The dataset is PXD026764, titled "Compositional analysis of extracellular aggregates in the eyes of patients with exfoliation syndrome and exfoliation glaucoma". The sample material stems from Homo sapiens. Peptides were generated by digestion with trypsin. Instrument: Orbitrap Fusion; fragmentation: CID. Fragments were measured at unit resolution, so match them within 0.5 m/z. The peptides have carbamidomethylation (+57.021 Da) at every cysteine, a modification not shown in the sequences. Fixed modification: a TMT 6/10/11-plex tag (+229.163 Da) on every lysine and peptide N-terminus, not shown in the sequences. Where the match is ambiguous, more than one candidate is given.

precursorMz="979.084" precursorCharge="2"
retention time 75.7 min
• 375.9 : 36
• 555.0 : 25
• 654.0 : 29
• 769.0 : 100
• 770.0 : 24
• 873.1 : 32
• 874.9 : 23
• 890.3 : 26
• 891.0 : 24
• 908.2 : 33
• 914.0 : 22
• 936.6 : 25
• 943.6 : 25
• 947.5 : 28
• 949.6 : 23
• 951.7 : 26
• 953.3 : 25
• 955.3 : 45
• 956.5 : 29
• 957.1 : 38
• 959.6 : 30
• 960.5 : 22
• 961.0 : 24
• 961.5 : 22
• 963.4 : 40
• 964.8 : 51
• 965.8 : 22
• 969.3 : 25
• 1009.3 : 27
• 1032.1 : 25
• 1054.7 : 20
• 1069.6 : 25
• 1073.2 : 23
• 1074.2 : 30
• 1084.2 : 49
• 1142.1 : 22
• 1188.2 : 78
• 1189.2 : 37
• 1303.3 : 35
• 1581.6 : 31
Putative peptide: not identified